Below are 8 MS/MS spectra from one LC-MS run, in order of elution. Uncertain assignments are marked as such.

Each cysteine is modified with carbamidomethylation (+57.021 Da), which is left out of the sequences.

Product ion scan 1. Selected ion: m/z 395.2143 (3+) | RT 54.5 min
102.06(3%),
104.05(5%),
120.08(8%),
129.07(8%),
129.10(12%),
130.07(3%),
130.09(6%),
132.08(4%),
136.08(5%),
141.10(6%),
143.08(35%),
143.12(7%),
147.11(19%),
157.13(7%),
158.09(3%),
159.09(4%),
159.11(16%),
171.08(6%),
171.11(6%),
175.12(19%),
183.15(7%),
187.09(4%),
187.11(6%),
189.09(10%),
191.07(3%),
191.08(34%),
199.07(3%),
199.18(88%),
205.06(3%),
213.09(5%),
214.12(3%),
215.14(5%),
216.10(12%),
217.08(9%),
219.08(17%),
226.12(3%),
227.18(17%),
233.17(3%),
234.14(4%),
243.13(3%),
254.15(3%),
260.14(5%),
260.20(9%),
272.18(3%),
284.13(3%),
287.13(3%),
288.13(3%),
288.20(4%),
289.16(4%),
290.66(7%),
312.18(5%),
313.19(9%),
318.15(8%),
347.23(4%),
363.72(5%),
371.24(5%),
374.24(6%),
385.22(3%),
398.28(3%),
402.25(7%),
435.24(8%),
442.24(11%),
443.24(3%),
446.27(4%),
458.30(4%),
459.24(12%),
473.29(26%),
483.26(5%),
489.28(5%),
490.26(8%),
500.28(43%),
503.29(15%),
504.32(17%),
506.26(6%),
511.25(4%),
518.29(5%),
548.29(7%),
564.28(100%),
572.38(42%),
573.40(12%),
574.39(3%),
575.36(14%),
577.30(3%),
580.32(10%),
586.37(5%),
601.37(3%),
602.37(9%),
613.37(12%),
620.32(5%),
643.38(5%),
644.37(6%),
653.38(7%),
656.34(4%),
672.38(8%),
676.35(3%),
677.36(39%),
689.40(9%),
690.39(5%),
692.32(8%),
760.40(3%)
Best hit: unassigned

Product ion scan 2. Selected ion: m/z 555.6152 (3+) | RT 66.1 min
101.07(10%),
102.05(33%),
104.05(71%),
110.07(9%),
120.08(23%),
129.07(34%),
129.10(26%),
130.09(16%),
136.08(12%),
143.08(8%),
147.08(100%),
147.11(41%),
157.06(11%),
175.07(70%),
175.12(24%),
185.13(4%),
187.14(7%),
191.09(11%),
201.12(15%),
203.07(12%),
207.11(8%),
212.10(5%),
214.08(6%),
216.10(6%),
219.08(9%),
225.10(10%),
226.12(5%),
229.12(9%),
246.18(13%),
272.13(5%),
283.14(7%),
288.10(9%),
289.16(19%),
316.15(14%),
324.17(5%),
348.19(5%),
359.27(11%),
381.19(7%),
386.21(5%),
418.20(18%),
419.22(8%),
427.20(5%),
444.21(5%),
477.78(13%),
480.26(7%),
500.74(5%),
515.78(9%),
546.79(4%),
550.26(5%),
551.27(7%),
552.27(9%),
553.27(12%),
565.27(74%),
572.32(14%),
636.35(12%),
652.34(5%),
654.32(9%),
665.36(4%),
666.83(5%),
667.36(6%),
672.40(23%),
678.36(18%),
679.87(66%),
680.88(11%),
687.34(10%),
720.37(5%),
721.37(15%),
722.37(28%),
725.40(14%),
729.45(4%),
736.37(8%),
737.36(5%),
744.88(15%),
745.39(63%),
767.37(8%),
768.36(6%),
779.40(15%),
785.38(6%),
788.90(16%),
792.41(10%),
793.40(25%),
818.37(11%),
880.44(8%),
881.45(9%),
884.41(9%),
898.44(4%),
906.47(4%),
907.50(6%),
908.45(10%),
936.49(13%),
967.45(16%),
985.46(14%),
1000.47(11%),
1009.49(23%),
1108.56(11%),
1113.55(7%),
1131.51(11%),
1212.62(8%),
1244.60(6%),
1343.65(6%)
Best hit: SSMSQISRDPTDLVK as its M+1 isotope
Assignment confidence: highly likely
Alternative assignments: none in contention
PTMs: none | Order taken from the database: S7-D12
Peak identities:
ion	m/z
immonium Q	101.07
immonium M	104.05
y1-H2O	129.10
y1-NH3	130.09
a2	147.08
y1	147.11
b2-H2O	157.06
b2	175.07
y2	246.18
b3-H2O	288.10
y3	359.27
y9^2	515.78
y10^2	572.32
y11^2	636.35
y12^2	679.87
y13^2	745.39
y14^2	788.90
Likely also present: SSGVSHVTETIFENR, 3+, precursor 554.94. Ions: y1 175.12, y2 289.16, y3 418.20, y4 565.27, b7 654.32, y5 678.36, y6 779.40, b9 884.41, b10 985.46, y8 1009.49, y9 1108.56

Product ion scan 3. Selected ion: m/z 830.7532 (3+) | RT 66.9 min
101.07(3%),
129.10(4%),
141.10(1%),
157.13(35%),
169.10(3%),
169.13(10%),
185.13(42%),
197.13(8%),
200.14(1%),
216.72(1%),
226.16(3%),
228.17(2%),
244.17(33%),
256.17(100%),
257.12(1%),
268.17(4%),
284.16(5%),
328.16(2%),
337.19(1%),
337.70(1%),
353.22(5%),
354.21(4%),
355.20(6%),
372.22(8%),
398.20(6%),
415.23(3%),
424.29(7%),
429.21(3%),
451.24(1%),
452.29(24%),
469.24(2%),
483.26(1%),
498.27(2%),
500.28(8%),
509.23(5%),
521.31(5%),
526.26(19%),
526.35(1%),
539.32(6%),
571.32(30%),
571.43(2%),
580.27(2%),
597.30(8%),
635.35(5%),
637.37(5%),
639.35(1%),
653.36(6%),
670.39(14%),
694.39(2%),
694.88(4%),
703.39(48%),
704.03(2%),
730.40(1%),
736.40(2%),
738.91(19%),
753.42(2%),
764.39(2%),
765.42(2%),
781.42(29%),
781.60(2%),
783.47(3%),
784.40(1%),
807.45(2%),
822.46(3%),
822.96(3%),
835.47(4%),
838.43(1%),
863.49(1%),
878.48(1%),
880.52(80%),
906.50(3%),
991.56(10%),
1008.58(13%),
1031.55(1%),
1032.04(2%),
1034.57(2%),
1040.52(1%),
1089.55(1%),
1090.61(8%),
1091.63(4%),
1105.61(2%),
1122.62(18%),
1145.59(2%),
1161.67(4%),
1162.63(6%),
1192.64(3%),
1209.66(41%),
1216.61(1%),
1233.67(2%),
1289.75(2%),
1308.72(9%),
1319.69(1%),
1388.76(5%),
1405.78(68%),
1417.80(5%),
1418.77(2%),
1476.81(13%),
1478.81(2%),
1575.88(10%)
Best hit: unidentified

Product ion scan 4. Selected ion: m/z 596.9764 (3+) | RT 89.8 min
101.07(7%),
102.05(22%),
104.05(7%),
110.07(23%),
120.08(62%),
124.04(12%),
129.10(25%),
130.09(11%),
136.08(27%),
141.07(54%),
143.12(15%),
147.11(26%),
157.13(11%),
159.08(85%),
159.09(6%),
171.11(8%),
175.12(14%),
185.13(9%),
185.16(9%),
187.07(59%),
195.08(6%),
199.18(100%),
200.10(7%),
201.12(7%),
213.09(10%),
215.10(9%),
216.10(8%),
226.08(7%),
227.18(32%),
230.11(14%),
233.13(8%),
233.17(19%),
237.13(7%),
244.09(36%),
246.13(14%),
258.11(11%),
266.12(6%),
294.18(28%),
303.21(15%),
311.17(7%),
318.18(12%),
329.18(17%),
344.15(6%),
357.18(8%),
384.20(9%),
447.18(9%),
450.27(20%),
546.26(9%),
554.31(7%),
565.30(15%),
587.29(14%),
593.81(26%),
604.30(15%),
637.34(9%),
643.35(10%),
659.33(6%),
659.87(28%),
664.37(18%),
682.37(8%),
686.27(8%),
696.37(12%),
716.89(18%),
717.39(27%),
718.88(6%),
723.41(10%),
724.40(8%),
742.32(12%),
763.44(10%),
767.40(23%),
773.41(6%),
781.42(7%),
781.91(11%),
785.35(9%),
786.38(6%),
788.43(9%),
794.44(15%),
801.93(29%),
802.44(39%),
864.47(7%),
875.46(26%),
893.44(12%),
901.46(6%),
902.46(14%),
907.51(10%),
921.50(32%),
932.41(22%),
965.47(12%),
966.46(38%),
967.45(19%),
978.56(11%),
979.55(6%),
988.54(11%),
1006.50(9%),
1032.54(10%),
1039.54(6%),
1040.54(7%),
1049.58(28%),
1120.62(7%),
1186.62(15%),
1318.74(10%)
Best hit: GEGLFVHQGTVVDGVFK
Assignment confidence: highly likely
Alternative assignments: none in contention
PTMs: none | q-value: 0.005 | Order taken from the database: G1-E2, H7-Q8, G14-V15
Peak identities:
ion	m/z
immonium Q	101.07
immonium E	102.05
immonium H	110.07
immonium F	120.08
y1-H2O	129.10
y1-NH3	130.09
y1	147.11
a2	159.08
b2	187.07
a3	216.10
b3-H2O	226.08
b3	244.09
y2	294.18
int(GLF)	318.18
a4	329.18
b4	357.18
int(FVH)	384.20
y4	450.27
y5	565.30
y11^2	593.81
b12-NH3^2	604.30
y12^2	643.35
y6	664.37
y13^2	716.89
y7	763.44
y15^2	801.93
y15^2 isotope	802.44
y8	864.47
y9	921.50
y10-NH3	1032.54
y11	1186.62
Likely also present: QEPYADVISAIDADKR, 3+, precursor 597.64. Ions: y1 175.12, b2 258.11, y2 303.21, y6 717.39, y7 788.43, y8 875.46, y9 988.54

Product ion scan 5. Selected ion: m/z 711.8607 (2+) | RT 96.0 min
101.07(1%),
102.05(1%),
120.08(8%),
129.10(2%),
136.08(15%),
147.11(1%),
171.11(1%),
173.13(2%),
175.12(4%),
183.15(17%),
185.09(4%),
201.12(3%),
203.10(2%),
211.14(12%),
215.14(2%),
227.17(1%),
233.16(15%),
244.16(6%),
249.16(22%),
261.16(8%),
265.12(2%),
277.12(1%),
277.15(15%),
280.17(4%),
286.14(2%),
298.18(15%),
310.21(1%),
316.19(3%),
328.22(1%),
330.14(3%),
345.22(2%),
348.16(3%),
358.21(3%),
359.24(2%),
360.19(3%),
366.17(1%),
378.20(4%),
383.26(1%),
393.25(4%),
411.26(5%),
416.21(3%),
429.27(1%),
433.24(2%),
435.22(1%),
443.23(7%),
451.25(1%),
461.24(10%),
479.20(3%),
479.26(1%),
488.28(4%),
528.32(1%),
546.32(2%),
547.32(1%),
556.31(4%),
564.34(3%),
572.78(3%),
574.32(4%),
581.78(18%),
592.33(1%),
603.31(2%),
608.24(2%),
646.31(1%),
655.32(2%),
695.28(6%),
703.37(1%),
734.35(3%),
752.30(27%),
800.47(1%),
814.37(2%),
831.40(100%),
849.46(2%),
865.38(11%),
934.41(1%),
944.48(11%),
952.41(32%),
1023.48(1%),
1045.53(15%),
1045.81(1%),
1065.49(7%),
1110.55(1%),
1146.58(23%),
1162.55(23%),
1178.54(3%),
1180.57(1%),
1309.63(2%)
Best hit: LYTTLPMDEIAR
Assignment confidence: highly likely
Alternative assignments: none in contention
PTMs: none | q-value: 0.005 | Order taken from the database: I10-A11
Peak identities:
ion	m/z
immonium E	102.05
immonium Y	136.08
y1	175.12
int(LP-CO)	183.15
int(TT-H2O)	185.09
int(TT)	203.10
int(LP)	211.14
int(TL)	215.14
a2	249.16
int(YT)	265.12
b2	277.15
int(TTL-H2O)	298.18
int(TTL)	316.19
int(YTT-H2O)	348.16
y3	359.24
b3-H2O	360.19
int(YTT)	366.17
b3	378.20
y7^2	416.21
b4-H2O	461.24
y4	488.28
a5	564.34
b5-H2O	574.32
b5	592.33
y5	603.31
y11-H2O^2	646.31
y11^2	655.32
prec-NH3^2	703.37
y6	734.35
y7-NH3	814.37
y7	831.40
y8	944.48
y9	1045.53
y10	1146.58
y11	1309.63

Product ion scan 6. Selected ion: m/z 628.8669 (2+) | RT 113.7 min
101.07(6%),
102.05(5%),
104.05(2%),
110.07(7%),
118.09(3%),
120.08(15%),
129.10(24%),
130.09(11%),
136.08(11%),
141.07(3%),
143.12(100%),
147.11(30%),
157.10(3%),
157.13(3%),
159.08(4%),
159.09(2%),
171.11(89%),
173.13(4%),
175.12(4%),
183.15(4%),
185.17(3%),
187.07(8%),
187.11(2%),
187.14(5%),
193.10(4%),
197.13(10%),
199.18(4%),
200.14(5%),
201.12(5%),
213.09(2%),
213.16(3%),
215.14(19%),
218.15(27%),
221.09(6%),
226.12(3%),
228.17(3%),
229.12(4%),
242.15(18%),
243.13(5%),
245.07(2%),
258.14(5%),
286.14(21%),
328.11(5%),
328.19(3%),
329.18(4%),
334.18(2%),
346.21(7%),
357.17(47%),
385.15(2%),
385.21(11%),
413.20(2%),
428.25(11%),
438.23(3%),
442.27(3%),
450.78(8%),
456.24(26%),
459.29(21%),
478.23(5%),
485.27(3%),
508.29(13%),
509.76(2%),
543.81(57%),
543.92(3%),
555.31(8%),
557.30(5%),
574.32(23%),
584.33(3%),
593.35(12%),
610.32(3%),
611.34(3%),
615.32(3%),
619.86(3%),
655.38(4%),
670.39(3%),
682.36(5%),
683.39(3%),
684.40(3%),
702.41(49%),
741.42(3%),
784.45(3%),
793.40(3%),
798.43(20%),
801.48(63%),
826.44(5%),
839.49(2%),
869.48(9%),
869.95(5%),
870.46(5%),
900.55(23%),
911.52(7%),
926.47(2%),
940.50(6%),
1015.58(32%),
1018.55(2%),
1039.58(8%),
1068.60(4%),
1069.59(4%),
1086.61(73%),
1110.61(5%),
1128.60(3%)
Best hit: no confident match

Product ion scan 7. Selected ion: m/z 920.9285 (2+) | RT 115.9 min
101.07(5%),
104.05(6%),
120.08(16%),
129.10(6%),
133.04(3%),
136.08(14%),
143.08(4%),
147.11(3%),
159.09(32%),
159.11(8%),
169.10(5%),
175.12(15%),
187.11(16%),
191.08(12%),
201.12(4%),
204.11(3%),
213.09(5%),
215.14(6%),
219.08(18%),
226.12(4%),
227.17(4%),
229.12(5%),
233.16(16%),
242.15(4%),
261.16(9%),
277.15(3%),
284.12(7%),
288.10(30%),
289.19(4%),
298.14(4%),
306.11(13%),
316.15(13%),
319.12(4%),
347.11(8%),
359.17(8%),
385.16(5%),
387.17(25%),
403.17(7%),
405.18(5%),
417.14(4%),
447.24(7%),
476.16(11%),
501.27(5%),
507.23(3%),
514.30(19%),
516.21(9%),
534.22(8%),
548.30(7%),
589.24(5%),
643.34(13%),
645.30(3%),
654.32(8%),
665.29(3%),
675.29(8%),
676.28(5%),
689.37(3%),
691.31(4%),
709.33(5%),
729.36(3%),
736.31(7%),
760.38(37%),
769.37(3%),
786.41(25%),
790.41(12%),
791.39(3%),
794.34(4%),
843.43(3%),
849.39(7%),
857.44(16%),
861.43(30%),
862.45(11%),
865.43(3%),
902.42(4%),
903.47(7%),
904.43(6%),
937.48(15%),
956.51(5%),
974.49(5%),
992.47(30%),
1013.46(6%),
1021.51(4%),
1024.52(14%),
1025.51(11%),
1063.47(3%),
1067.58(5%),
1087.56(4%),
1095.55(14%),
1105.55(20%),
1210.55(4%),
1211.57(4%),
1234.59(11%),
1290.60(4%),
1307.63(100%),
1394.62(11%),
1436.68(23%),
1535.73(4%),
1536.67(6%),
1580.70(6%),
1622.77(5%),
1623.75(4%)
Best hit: FIWCELMTPDTSAAAK
Assignment confidence: almost certain
Alternative assignments: none in contention
PTMs: only the fixed ones | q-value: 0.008 | Order taken from the database: F1-I2, P9-D10, S12-A13
Peak identities:
ion	m/z
immonium M	104.05
immonium F	120.08
y1-H2O	129.10
immonium C(cam)	133.04
y1	147.11
immonium W	159.09
y2-NH3	201.12
a2	233.16
b2	261.16
y3	289.19
int(CEL)	403.17
b3	447.24
int(WCE)	476.16
y6	548.30
int(IWCE)	589.24
b5	736.31
y8	760.38
y9-H2O	843.43
b6	849.39
y9	861.43
y10	992.47
b8-H2O	1063.47
y11-H2O	1087.56
y11	1105.55
y12	1234.59
b11	1394.62
y14	1580.70
b14	1623.75
Likely also present: SMSVEPDASFFEPLER, 2+, precursor 920.93. Ions: y1 175.12, b2 219.08, b3 306.11, b4 405.18, y4 514.30, y5 643.34, y6 790.41, y7 937.48, y9 1095.55, y11 1307.63, y13 1535.73, y14 1622.77

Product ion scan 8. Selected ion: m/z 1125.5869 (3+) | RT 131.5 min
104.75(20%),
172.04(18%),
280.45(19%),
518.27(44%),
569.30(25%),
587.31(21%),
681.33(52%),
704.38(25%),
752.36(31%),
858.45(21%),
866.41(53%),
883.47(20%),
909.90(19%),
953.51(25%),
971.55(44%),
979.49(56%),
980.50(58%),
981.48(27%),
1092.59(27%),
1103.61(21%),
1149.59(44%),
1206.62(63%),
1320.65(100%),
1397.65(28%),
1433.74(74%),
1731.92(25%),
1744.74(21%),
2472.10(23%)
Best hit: TTTTSLVATLLEAGGLDPTVINGGIINAYGTNAR
Assignment confidence: highly likely
Alternative assignments: none in contention
PTMs: none | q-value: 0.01 | Order taken from the database: T1-V7, A8-V20, G30-R34
Peak identities:
ion	m/z
y5	518.27
y6	681.33
b7	704.38
y7	752.36
b9-H2O	858.45
y8	866.41
b10-H2O	971.55
y9	979.49
y9 isotope	980.50
y10	1092.59
y11	1149.59
y12	1206.62
y13	1320.65
y14	1433.74

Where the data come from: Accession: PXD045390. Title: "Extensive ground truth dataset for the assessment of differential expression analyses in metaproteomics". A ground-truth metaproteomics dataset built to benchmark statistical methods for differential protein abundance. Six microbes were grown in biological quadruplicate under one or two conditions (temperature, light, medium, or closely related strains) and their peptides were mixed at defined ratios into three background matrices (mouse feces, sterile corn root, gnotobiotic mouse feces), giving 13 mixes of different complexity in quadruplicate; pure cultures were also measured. Digestion was done with trypsin. Peptides were fragmented with HCD and the spectra were recorded on Orbitrap Exploris 480.